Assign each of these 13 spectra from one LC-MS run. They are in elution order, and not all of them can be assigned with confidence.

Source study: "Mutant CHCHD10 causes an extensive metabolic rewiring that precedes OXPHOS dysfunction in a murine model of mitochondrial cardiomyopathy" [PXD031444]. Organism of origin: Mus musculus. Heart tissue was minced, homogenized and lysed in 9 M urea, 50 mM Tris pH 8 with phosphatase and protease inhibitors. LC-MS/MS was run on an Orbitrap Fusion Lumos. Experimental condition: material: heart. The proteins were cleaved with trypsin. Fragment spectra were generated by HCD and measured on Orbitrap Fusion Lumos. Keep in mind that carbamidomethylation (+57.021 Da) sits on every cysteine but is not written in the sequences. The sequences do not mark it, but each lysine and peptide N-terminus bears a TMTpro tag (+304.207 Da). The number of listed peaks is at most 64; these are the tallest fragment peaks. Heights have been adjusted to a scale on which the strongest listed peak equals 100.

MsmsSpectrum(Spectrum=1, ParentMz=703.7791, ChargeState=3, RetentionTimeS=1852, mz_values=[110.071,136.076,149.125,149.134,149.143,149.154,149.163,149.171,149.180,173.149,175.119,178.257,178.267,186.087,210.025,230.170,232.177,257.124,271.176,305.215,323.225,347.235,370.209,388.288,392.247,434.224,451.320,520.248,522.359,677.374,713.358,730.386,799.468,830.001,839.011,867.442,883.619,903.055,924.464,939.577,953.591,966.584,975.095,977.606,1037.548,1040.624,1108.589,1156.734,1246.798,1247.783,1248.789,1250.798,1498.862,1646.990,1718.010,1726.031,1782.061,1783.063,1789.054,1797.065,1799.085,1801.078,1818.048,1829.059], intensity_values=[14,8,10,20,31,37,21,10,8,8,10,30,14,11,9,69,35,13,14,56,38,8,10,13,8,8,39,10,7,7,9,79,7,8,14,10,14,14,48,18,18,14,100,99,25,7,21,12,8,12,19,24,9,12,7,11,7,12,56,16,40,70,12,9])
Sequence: SKESWKK [moderate, 80%]
Explained peaks: 305.215 = tag ion | 392.247 = b1 | 451.320 = y1 | 830.001 = b6 2+ | 883.619 = y2 | 953.591 = b3 | 1040.624 = b4 | 1156.734 = y4

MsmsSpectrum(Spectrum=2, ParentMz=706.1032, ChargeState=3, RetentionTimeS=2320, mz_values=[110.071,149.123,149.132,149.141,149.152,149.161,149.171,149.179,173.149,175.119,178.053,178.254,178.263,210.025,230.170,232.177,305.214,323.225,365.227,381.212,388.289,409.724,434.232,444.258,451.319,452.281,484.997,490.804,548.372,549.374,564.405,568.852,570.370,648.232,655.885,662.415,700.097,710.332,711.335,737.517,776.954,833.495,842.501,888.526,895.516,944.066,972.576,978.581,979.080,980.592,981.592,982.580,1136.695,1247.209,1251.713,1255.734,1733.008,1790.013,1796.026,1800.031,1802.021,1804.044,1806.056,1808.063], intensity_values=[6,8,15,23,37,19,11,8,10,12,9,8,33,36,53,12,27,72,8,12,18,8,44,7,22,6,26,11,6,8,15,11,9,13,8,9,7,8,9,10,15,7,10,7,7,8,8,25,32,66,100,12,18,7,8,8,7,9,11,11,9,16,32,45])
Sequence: unassigned

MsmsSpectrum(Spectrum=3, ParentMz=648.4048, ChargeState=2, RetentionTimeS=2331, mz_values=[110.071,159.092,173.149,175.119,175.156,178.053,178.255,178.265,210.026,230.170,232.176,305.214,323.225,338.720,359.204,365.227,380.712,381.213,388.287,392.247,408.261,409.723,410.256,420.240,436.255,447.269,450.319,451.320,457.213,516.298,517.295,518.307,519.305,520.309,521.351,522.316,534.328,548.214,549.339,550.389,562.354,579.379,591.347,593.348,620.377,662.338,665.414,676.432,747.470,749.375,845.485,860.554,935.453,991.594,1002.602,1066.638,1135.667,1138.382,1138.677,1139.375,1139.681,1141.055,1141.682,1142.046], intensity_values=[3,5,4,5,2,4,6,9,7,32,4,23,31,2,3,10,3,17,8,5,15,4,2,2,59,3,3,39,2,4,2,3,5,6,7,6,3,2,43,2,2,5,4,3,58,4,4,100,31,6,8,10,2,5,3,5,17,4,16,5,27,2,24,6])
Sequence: not identified

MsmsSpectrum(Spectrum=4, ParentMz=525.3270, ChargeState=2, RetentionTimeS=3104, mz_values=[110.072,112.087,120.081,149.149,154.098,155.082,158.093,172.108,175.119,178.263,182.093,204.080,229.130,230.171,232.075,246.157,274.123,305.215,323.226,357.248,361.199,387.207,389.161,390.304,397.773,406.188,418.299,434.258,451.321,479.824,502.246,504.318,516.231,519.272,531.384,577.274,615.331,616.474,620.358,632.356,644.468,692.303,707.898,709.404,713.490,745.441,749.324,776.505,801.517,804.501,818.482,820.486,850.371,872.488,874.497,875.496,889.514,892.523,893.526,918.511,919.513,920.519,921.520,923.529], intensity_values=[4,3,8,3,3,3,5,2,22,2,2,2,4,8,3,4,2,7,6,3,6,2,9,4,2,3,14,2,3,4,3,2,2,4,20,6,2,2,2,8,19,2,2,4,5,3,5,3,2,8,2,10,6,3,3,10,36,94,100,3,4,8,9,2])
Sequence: LLAAMAR [very weak, 30%]
Explained peaks: 112.087 = imm. R-NH3 | 158.093 = y1-NH3 | 175.119 = y1 | 229.130 = y2-NH3 | 246.157 = y2 | 305.215 = tag ion | 390.304 = a1 | 418.299 = b1 | 502.246 = y5-NH3 | 519.272 = y5 | 531.384 = b2 | 615.331 = y6-NH3 | 632.356 = y6 | 776.505 = a5 | 804.501 = b5

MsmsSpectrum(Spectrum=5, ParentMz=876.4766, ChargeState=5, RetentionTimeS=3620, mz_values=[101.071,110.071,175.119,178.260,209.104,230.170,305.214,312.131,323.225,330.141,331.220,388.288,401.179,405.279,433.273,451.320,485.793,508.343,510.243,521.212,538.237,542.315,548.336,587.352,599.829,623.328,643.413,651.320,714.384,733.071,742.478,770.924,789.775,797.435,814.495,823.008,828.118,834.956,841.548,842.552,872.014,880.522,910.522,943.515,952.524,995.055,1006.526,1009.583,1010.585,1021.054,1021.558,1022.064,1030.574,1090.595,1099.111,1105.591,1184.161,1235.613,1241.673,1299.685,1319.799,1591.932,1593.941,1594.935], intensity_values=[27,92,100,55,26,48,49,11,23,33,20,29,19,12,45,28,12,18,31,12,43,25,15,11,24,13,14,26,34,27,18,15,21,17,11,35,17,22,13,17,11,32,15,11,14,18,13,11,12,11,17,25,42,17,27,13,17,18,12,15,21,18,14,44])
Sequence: unknown

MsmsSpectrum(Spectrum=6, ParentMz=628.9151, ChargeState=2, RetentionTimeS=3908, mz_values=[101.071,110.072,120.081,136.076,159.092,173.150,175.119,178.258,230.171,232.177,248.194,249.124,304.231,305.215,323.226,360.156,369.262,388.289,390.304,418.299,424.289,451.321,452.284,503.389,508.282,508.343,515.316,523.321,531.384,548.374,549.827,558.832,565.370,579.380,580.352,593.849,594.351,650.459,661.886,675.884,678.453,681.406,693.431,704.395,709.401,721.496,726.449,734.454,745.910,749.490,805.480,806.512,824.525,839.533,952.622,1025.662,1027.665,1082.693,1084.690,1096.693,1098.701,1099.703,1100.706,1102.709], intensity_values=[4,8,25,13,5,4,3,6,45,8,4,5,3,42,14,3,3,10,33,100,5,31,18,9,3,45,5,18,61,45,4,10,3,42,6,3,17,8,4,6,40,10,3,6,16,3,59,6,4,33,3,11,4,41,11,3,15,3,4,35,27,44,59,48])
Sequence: not identified

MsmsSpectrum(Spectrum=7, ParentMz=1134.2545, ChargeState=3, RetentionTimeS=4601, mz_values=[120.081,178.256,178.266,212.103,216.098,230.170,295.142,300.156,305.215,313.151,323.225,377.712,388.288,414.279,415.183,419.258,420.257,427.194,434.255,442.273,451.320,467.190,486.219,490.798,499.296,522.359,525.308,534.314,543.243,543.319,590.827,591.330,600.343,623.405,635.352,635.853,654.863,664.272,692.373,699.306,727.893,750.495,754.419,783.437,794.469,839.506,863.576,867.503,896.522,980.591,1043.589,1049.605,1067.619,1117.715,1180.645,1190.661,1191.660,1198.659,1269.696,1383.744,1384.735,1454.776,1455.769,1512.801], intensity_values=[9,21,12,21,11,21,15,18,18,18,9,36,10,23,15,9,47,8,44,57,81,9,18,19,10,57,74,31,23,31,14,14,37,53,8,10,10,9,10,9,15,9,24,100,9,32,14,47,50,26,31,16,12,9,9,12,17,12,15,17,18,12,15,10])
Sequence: not identified
A peptide near this m/z would explain some peaks: HTGPGILSMANAGPNTNGSQFFICTAK, charge 3, m/z 1133.92; its peaks: 451.320 = y1 | 522.359 = y2 | 543.319 = b2 | 600.343 = b3 | 623.405 = y3 | 754.419 = b5 | 783.437 = y4 | 867.503 = b6 | 896.522 = y5 | 980.591 = b7 | 1043.589 = y6 | 1067.619 = b8 | 1190.661 = y7 | 1198.659 = b9 | 1269.696 = b10 | 1383.744 = b11 | 1454.776 = b12

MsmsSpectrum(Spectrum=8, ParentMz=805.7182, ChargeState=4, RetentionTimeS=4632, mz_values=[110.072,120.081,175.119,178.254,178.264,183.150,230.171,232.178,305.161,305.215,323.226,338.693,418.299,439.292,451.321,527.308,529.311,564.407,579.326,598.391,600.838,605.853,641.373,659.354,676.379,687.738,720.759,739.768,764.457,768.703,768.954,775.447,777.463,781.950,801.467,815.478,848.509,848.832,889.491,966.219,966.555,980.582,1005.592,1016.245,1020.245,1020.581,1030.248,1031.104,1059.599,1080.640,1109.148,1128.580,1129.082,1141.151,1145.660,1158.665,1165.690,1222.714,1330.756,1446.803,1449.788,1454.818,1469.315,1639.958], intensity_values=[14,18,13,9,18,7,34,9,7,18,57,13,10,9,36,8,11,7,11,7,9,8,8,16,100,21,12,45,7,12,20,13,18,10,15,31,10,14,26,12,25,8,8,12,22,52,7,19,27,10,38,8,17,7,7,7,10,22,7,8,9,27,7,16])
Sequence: no reliable match

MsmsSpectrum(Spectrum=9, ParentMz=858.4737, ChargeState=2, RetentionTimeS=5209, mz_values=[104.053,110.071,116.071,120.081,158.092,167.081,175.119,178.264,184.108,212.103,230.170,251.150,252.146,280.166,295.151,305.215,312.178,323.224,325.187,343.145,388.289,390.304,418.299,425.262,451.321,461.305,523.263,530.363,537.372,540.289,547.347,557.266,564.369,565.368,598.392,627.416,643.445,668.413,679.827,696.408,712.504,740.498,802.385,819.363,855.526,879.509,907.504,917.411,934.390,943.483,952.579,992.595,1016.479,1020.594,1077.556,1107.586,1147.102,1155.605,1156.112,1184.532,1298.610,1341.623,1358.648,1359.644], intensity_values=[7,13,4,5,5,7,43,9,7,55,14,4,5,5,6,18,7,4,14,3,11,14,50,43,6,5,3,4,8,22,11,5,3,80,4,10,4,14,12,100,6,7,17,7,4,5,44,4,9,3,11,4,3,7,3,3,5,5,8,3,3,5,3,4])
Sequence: no reliable match
A peptide near this m/z would explain some peaks: LFMPNLVPPKIPDGERVDFDDIHR, charge 4, m/z 857.97; its peaks: 175.119 = y1 | 312.178 = y2 | 425.262 = y3 | 540.289 = y4 | 565.368 = b2 | 696.408 = b3 | 802.385 = y6 | 907.504 = b5 | 917.411 = y7 | 1016.479 = y8 | 1358.648 = y11

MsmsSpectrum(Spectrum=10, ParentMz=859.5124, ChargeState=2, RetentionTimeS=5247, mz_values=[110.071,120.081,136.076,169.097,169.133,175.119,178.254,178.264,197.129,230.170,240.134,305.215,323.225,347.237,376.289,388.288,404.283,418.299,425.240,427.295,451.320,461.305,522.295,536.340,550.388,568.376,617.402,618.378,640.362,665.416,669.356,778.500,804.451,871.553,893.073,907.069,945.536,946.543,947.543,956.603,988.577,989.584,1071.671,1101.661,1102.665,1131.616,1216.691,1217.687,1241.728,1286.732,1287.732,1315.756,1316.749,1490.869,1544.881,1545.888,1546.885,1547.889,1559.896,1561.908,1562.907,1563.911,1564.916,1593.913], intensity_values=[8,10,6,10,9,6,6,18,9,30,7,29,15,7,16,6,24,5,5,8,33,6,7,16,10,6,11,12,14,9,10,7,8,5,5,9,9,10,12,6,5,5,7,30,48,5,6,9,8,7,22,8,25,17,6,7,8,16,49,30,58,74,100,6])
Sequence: none found

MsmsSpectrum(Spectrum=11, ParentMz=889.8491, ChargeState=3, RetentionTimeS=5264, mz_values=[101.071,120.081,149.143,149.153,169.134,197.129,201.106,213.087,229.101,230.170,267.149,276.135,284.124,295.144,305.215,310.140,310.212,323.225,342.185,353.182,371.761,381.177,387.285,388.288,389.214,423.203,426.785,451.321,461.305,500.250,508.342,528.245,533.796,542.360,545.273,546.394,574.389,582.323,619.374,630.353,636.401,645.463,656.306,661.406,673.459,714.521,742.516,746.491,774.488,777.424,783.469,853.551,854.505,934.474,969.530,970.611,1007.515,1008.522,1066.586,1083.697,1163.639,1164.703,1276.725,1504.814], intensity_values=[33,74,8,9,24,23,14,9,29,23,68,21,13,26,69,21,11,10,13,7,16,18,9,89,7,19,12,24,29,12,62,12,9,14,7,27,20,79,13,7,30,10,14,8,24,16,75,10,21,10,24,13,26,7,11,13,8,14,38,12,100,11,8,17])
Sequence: no peptide assigned

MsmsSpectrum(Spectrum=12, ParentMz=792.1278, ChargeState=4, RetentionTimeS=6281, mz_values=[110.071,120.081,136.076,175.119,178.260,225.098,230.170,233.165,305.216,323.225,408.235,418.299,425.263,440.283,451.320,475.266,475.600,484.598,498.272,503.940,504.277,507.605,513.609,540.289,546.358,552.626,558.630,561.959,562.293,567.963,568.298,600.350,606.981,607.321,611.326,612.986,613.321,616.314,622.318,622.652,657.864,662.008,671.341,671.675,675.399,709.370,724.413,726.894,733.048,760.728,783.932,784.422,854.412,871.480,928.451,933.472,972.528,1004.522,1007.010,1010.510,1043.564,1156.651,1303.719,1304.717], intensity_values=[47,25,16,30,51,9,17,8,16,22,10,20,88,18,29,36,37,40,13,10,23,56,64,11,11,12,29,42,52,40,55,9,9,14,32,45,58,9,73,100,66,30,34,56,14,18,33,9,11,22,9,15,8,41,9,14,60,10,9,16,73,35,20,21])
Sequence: no peptide assigned

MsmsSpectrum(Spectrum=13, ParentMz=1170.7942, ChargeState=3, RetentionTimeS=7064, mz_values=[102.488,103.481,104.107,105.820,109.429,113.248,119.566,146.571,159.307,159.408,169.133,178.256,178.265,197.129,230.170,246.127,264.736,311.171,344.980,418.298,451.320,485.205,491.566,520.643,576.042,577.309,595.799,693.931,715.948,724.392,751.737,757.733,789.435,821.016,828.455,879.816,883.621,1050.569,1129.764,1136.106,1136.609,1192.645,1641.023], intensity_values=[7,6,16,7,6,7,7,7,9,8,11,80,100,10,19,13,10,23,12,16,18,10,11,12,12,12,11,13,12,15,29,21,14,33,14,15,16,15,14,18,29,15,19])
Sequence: no confident match